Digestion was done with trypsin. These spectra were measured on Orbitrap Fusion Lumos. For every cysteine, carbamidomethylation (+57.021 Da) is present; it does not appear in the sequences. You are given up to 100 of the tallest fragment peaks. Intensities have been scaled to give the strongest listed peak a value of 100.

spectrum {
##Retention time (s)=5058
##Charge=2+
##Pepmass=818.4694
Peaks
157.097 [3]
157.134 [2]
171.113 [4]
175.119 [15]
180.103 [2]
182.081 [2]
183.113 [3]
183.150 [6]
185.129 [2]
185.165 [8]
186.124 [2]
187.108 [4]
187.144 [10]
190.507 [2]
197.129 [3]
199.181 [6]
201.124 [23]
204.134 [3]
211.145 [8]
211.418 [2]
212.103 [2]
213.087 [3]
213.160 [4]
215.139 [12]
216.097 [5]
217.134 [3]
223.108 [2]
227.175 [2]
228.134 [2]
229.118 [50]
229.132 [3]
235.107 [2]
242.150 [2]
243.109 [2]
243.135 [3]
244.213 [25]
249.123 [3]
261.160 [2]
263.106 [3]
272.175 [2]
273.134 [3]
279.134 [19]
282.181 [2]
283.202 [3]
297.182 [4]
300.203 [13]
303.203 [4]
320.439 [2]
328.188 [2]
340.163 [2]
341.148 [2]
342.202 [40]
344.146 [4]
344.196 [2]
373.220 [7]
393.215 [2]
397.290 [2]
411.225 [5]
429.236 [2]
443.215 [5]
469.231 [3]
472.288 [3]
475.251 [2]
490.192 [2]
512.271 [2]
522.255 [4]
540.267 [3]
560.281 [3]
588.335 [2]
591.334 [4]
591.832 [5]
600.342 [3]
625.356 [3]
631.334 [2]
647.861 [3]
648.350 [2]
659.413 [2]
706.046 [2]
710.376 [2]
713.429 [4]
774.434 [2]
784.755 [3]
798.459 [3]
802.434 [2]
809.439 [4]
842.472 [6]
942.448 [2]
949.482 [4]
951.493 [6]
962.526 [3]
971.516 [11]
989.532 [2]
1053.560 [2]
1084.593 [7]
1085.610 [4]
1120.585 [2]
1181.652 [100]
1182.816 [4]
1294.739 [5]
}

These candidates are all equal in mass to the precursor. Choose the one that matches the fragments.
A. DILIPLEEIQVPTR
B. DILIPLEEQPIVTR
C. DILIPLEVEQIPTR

Answer: A
Tally of matched b and y ions: 13 for A, 11 for B and 11 for C.

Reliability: 0.99
Annotated peaks: 175.119: y1 | 183.150: int(IP-CO) | 197.129: int(VP) | 199.181: int(IL-CO) | 201.124: a2 | 211.145: int(IP) | 215.139: int(LE-CO) | 227.175: int(IL) | 228.134: int(QV) | 229.118: b2 | 242.150: int(IQ) | 243.135: int(LE) | 342.202: b3 | 373.220: y3 | 469.231: int(PLEE) | 472.288: y4 | 591.334: y10(2+) | 591.832: y10(2+) 13C | 600.342: y5 | 710.376: int(PLEEIQ) | 713.429: y6 | 842.472: y7 | 971.516: y8 | 1084.593: y9 | 1181.652: y10 | 1294.739: y11